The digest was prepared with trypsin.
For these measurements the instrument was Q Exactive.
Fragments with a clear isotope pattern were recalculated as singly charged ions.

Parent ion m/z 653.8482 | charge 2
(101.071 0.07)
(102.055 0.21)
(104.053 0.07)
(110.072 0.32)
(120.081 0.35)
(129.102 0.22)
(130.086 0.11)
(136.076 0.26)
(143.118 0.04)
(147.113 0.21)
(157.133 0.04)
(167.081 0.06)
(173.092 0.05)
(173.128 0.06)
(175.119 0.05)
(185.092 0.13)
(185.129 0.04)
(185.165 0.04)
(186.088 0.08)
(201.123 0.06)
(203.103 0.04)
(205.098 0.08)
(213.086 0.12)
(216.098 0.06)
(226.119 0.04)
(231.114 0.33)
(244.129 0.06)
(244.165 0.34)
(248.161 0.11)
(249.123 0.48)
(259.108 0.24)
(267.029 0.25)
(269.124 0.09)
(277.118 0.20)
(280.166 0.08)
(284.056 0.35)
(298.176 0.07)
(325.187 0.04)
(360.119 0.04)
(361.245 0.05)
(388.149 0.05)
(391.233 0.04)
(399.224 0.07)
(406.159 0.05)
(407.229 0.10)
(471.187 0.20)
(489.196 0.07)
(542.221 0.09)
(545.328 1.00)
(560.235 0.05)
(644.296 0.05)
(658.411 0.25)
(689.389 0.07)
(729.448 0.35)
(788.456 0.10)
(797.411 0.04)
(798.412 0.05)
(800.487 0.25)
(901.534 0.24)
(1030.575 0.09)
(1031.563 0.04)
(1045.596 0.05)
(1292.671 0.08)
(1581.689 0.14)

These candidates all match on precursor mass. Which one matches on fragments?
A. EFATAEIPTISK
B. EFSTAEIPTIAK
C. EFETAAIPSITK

C.

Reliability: 99%
Matched peaks: 545.328 y5 | 249.123 a2 | 120.081 imm. F | 729.448 y7 | 800.487 y8 | 658.411 y6 | 901.534 y9 | 259.108 b2-18 | 129.102 y1-18 | 102.055 a1 | 147.113 y1 | 277.118 b2 | 185.092 int PS | 130.086 y1-17 | 248.161 y2 | 1030.575 y10 | 280.166 int IPS-18 | 489.196 b4-18 | 298.176 int IPS | 399.224 int PSIT | 201.123 int SI | 244.129 int TAA | 173.128 int SI-28 | 167.081 int PS-18 | 560.235 b5-18 | 173.092 int TA | 406.159 b3 | 361.245 y3 | 388.149 b3-18 | 226.119 int TAA-18 | 185.129 int AI | 157.133 int AI-28